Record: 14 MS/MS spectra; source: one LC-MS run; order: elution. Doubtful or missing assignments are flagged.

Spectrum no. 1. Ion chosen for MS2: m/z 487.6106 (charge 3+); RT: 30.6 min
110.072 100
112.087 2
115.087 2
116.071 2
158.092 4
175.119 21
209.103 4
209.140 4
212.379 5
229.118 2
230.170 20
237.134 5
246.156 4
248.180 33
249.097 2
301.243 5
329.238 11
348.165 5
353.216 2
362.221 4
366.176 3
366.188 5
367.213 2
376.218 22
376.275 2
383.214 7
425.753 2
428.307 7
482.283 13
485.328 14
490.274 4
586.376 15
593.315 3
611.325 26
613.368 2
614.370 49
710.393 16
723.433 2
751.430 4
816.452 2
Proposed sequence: [+229.1629]-VVGEHVEVHAR
Match confidence: 0.99
Modified residues: a TMT 6/10/11-plex tag on the N-terminus
Precursor mass error: +0.1 ppm
Cleavages seen: 10 of 10
Source protein: Heat shock protein beta-6 (HSPB6, A0A3Q2HPI8)
Ion assignments: 175.119 y1; 246.156 y2; 383.214 y3; 482.283 y4; 611.325 y5; 710.393 y6; 329.238 b1; 428.307 b2; 485.328 b3; 614.370 b4; 751.430 b5; 376.218 b5++; 425.753 b6++; 490.274 b7++; 158.092 y1-NH3; 366.188 y3-NH3; 593.315 y5-H2O; 367.213 b5-H2O++; 301.243 a1; 586.376 a4; 723.433 a5; 209.103 int(HA); 209.140 int(HV-CO); 229.118 int(VE); 237.134 int(HV); 348.165 int(EHV-H2O); 366.176 int(EHV); 110.072 imm H; 112.087 imm R-NH3; 230.170 intact tag

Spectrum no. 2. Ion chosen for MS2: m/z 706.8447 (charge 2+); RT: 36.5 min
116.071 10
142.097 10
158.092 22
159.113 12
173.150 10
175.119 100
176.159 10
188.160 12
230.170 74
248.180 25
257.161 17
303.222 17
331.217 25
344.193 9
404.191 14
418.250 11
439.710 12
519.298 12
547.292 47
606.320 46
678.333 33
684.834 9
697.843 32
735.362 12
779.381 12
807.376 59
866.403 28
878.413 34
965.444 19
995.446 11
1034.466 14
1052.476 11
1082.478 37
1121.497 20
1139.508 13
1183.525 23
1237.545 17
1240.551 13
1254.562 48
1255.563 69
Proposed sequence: [+229.1629]-TSEMEASSSVR
Match confidence: 0.99
Modified residues: a TMT 6/10/11-plex tag on the N-terminus
Precursor mass error: -4.8 ppm
Cleavages seen: 10 of 10
Source protein: Titin (TTN, A0A5F5PKC5)
Ion assignments: 175.119 y1; 606.320 y6; 735.362 y7; 866.403 y8; 995.446 y9; 1082.478 y10; 331.217 b1; 418.250 b2; 547.292 b3; 678.333 b4; 807.376 b5; 878.413 b6; 965.444 b7; 1052.476 b8; 1139.508 b9; 158.092 y1-NH3; 257.161 y2-NH3; 344.193 y3-NH3; 1034.466 b8-H2O; 1121.497 b9-H2O; 303.222 a1; 519.298 a3; 779.381 a5; 697.843 precursor-H2O++; 230.170 intact tag

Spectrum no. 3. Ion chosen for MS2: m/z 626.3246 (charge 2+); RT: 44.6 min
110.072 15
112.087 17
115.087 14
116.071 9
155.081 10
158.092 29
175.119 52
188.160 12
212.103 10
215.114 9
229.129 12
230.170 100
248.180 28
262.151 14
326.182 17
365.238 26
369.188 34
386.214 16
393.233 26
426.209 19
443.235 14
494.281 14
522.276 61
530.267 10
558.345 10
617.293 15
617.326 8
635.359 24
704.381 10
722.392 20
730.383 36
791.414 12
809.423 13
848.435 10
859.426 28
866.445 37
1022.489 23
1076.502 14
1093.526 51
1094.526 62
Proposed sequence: [+229.1629]-YEISSGPGGR
Match confidence: 0.99
Modified residues: a TMT 6/10/11-plex tag on the N-terminus
Precursor mass error: -8.9 ppm
Cleavages seen: 7 of 9
Ion assignments: 175.119 y1; 386.214 y4; 443.235 y5; 530.267 y6; 617.293 y7; 730.383 y8; 859.426 y9; 393.233 b1; 522.276 b2; 635.359 b3; 722.392 b4; 809.423 b5; 866.445 b6; 158.092 y1-NH3; 215.114 y2-NH3; 369.188 y4-NH3; 426.209 y5-NH3; 704.381 b4-H2O; 791.414 b5-H2O; 848.435 b6-H2O; 365.238 a1; 494.281 a2; 617.326 precursor-H2O++; 155.081 int(GP); 212.103 int(GPG); 112.087 imm R-NH3; 230.170 intact tag

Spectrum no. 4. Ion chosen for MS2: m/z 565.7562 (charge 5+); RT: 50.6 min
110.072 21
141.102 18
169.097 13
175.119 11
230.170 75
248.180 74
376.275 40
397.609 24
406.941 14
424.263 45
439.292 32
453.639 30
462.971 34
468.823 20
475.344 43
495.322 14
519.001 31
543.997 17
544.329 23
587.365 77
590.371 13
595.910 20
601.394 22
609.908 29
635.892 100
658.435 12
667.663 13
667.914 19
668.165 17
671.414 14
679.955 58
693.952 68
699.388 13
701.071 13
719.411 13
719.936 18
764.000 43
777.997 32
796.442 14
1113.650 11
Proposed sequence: [+229.1629]-LK[+229.1629]PRPPAPAPAPPK[+229.1629]EDVK[+229.1629]
Match confidence: 0.99
Modified residues: a TMT 6/10/11-plex tag on the N-terminus, a TMT 6/10/11-plex tag on K2, a TMT 6/10/11-plex tag on K14 and a TMT 6/10/11-plex tag on K18
Precursor mass error: -2.3 ppm
Cleavages seen: 10 of 17
Source protein: Titin (TTN, A0A5F5PKC5)
Ion assignments: 376.275 y1; 475.344 y2; 590.371 y3; 719.411 y4; 587.365 y6++; 635.892 y7++; 424.263 y7+++; 671.414 y8++; 719.936 y9++; 609.908 b7++; 406.941 b7+++; 658.435 b8++; 439.292 b8+++; 693.952 b9++; 462.971 b9+++; 495.322 b10+++; 777.997 b11++; 519.001 b11+++; 468.823 b4-NH3++; 601.394 b7-NH3++; 141.102 int(PA-CO); 169.097 int(PA); 699.388 int(PK[+229.1629]ED); 796.442 int(PPK[+229.1629]ED); 230.170 intact tag

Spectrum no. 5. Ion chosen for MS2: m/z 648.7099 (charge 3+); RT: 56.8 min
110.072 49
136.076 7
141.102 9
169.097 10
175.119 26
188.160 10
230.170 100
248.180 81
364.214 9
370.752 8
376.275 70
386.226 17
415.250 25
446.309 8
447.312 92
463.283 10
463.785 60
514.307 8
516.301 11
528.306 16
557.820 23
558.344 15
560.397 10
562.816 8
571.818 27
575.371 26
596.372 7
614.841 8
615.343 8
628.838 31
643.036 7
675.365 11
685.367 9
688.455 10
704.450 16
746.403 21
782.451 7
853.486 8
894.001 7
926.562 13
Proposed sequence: [+229.1629]-LRNWASGQNLQAK[+229.1629]
Match confidence: 0.90
Modified residues: a TMT 6/10/11-plex tag on the N-terminus and a TMT 6/10/11-plex tag on K13
Precursor mass error: -1.4 ppm
Cleavages seen: 5 of 12
Ion assignments: 376.275 y1; 447.312 y2; 575.371 y3; 688.455 y4; 571.818 b8++; 628.838 b9++; 558.344 y3-NH3; 596.372 b3-NH3; 782.451 b4-NH3; 853.486 b5-NH3; 562.816 b8-H2O++; 643.036 precursor-NH3+++; 230.170 intact tag

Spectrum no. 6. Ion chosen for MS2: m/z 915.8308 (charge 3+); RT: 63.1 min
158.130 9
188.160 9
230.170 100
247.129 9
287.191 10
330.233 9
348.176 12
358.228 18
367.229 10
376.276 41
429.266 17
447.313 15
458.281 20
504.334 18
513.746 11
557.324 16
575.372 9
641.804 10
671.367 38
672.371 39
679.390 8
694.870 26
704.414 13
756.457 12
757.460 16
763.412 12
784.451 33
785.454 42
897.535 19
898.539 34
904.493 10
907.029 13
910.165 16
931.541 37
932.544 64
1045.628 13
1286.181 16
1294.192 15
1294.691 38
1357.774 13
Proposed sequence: [+229.1629]-LDK[+229.1629]ENALDRAEQAEAEQK[+229.1629]
Match confidence: 0.90
Modified residues: a TMT 6/10/11-plex tag on the N-terminus, a TMT 6/10/11-plex tag on K3 and a TMT 6/10/11-plex tag on K18
Precursor mass error: -7.6 ppm
Cleavages seen: 6 of 17
Source protein: Nucleoporin 210 like (TPM3, A0A5F5PGV6)
Ion assignments: 376.276 y1; 504.334 y2; 704.414 y4; 904.493 y6; 694.870 y10++; 763.412 y16+++; 458.281 b2; 1357.774 b8; 679.390 b8++; 784.451 b10-NH3++; 910.165 precursor-NH3+++; 230.170 intact tag
Probably co-isolated: [+229.1629]-GAAQNIIPASTGAAK[+229.1629], charge 2, m/z 914.53; its peaks: 358.228 b2; 429.266 b3; 447.313 y2; 557.324 b4; 575.372 y4; 671.367 b5; 897.535 b7; 931.541 y8

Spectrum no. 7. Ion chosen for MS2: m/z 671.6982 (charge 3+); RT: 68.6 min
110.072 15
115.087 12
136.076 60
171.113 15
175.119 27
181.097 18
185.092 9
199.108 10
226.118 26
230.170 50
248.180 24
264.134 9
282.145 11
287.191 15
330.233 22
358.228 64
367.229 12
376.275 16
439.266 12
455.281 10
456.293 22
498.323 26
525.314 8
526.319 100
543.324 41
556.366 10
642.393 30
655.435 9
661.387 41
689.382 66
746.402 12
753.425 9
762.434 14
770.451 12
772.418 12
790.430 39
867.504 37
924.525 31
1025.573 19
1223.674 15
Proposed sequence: [+229.1629]-GAPAYTPTTGPQVSPLAR
Match confidence: 0.99
Modified residues: a TMT 6/10/11-plex tag on the N-terminus
Precursor mass error: -8.2 ppm
Cleavages seen: 14 of 17
Source protein: LIM domain binding 3 (LDB3, A0A5F5Q0G6)
Ion assignments: 175.119 y1; 456.293 y4; 543.324 y5; 642.393 y6; 770.451 y7; 867.504 y8; 924.525 y9; 1025.573 y10; 1223.674 y12; 287.191 b1; 358.228 b2; 455.281 b3; 526.319 b4; 689.382 b5; 790.430 b6; 439.266 y4-NH3; 525.314 y5-H2O; 753.425 y7-NH3; 772.418 b6-H2O; 330.233 a2; 498.323 a4; 661.387 a5; 762.434 a6; 171.113 int(TP-CO); 181.097 int(TP-H2O); 185.092 int(SP); 199.108 int(TP); 226.118 int(PQ); 136.076 imm Y; 230.170 intact tag

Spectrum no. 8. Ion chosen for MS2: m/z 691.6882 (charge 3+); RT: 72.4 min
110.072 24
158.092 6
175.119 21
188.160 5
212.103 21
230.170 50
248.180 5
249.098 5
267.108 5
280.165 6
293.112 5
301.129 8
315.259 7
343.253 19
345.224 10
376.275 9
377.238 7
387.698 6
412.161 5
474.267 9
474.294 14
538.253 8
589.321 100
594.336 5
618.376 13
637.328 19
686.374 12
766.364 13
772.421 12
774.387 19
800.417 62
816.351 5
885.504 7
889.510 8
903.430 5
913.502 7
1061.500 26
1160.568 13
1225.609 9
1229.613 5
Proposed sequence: [+229.1629]-IMDPNIVGTEHYEVAR
Match confidence: 0.99
Modified residues: a TMT 6/10/11-plex tag on the N-terminus
Precursor mass error: -6.6 ppm
Cleavages seen: 13 of 15
Ion assignments: 175.119 y1; 345.224 y3; 474.267 y4; 637.328 y5; 774.387 y6; 387.698 y6++; 903.430 y7; 1061.500 y9; 1160.568 y10; 343.253 b1; 474.294 b2; 589.321 b3; 686.374 b4; 800.417 b5; 913.502 b6; 158.092 y1-NH3; 315.259 a1; 772.421 a5; 885.504 a6; 212.103 int(PN); 249.098 int(EH-H2O); 267.108 int(EH); 293.112 int(YE); 301.129 int(HY); 110.072 imm H; 230.170 intact tag

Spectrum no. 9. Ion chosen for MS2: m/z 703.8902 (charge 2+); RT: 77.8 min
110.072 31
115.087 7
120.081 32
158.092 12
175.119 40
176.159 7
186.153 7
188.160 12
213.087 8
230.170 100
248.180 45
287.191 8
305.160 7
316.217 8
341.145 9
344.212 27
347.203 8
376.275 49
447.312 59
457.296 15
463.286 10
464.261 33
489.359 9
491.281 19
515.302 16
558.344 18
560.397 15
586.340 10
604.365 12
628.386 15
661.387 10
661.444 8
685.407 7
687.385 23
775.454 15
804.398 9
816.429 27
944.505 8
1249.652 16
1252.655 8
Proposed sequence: [+229.1629]-GVELFVGETAR
Match confidence: 0.99
Modified residues: a TMT 6/10/11-plex tag on the N-terminus
Precursor mass error: -7.8 ppm
Cleavages seen: 6 of 10
Source protein: Titin (TTN, A0A5F5PKC5)
Ion assignments: 175.119 y1; 347.203 y3; 287.191 b1; 515.302 b3; 628.386 b4; 775.454 b5; 158.092 y1-NH3; 120.081 imm F; 230.170 intact tag
Probably co-isolated: [+229.1629]-NLTEEM[+15.9949]AGLDETIAK[+229.1629], charge 3, m/z 703.70; its peaks: 376.275 y1; 447.312 y2; 457.296 b2; 558.344 b3; 560.397 y3; 661.444 y4; 687.385 b4; 816.429 b5

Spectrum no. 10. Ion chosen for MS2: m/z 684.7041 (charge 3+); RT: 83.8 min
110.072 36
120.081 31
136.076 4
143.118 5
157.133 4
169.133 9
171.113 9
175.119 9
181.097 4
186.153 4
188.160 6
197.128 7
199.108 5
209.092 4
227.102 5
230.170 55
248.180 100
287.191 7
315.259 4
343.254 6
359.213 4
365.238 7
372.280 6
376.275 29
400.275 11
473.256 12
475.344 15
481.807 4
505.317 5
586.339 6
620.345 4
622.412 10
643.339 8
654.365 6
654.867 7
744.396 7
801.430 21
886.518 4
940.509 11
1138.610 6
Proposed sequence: [+229.1629]-ENLGTGIPTPVTPEIER
Match confidence: 0.99
Modified residues: a TMT 6/10/11-plex tag on the N-terminus
Precursor mass error: -9.6 ppm
Cleavages seen: 9 of 16
Source protein: Nebulin (NEB, F6U1P4)
Ion assignments: 175.119 y1; 643.339 y5; 940.509 y8; 1138.610 y10; 654.867 y12++; 359.213 b1; 473.256 b2; 586.339 b3; 801.430 b6; 230.170 intact tag

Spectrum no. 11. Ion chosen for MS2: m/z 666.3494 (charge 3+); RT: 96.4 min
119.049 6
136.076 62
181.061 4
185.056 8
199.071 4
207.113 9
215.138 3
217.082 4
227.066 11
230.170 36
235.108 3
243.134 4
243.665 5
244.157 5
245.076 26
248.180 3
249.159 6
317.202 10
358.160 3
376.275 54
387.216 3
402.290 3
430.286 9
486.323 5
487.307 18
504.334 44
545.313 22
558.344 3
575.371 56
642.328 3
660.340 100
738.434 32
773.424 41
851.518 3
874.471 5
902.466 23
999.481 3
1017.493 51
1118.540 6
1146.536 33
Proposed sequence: [+229.1629]-VTQEGSAYEWLQK[+229.1629]
Match confidence: 0.75
Ion assignments: 376.275 y1; 504.334 y2; 430.286 b2; 558.344 b3; 486.323 y2-H2O; 487.307 y2-NH3; 244.157 y2-NH3++; 402.290 a2; 136.076 imm Y; 230.170 intact tag

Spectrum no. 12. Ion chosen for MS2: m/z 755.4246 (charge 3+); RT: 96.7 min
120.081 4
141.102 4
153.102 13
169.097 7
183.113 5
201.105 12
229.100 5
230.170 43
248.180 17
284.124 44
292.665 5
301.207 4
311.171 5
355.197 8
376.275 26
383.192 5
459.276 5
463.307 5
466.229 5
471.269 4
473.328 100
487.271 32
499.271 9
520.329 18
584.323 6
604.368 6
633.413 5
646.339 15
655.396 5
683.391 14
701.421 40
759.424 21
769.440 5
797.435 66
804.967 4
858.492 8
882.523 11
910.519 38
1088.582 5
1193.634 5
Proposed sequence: [+229.1629]-AGEPVNIPADVTGLPMPK[+229.1629]
Match confidence: 0.99
Modified residues: a TMT 6/10/11-plex tag on the N-terminus and a TMT 6/10/11-plex tag on K18
Precursor mass error: -5.8 ppm
Cleavages seen: 11 of 17
Source protein: Titin (TTN, A0A5F5PKC5)
Ion assignments: 376.275 y1; 473.328 y2; 604.368 y3; 701.421 y4; 301.207 b1; 487.271 b3; 584.323 b4; 683.391 b5; 797.435 b6; 910.519 b7; 1193.634 b10; 459.276 a3; 655.396 a5; 769.440 a6; 882.523 a7; 141.102 int(PA-CO); 169.097 int(PA); 201.105 int(PM-CO); 229.100 int(PM); 284.124 int(GEP); 311.171 int(PVN); 383.192 int(GEPV); 230.170 intact tag
Probably co-isolated: [+229.1629]-GPDFLVTEVENGGSLGSK[+229.1629], charge 3, m/z 755.41; its peaks: 463.307 y2; 499.271 b3; 520.329 y3; 633.413 y4; 646.339 b4; 759.424 b5; 858.492 b6; 1088.582 b8

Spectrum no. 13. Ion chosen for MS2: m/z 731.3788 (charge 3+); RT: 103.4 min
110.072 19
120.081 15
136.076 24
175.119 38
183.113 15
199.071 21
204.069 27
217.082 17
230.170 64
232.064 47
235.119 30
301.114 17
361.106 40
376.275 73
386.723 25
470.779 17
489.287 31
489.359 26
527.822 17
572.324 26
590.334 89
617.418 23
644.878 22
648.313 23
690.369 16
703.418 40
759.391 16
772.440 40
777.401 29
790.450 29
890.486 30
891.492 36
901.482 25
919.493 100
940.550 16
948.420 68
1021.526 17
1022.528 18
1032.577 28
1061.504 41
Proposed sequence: [+229.1629]-TSATISELVIGNEYYFR
Match confidence: 0.99
Modified residues: a TMT 6/10/11-plex tag on the N-terminus
Precursor mass error: -9.9 ppm
Cleavages seen: 10 of 16
Source protein: Myosin-binding protein C, slow-type (MYBPC1, A0A3Q2L3W6)
Ion assignments: 175.119 y1; 648.313 y4; 948.420 y7; 1061.504 y8; 489.287 b3; 590.334 b4; 703.418 b5; 790.450 b6; 919.493 b7; 1032.577 b8; 572.324 b4-H2O; 772.440 b6-H2O; 901.482 b7-H2O; 199.071 int(SE-H2O); 217.082 int(SE); 301.114 int(GNE); 120.081 imm F; 136.076 imm Y; 230.170 intact tag

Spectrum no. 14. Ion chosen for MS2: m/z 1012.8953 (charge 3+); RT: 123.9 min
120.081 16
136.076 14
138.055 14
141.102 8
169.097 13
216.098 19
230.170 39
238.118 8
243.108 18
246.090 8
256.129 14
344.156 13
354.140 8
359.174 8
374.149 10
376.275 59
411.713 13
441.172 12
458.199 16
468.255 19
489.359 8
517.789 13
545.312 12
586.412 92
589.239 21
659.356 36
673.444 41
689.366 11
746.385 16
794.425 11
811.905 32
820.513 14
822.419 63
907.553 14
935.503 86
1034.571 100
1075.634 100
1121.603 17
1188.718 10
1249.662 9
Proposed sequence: [+229.1629]-ESVNYLVSQQNMLLIPASFSPLK[+229.1629]
Match confidence: 0.99
Modified residues: a TMT 6/10/11-plex tag on the N-terminus and a TMT 6/10/11-plex tag on K23
Precursor mass error: -4.3 ppm
Cleavages seen: 15 of 22
Ion assignments: 376.275 y1; 489.359 y2; 586.412 y3; 673.444 y4; 820.513 y5; 907.553 y6; 1075.634 y8; 1188.718 y9; 545.312 b3; 659.356 b4; 822.419 b5; 935.503 b6; 1034.571 b7; 1121.603 b8; 1249.662 b9; 794.425 a5; 141.102 int(PA-CO); 169.097 int(PA); 216.098 int(SQ); 238.118 int(PAS-H2O); 243.108 int(QN); 246.090 int(NM); 256.129 int(PAS); 344.156 int(SQQ); 359.174 int(NML); 374.149 int(QNM); 458.199 int(SQQN); 120.081 imm F; 136.076 imm Y; 230.170 intact tag

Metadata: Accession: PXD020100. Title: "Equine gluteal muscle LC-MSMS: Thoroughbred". The material is from Equus caballus. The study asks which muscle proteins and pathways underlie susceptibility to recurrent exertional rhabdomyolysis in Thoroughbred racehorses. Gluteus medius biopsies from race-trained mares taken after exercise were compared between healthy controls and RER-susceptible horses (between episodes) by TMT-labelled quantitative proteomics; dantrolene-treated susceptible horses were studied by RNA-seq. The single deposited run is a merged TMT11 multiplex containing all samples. Digestion was done with trypsin. Spectra from Q Exactive HF.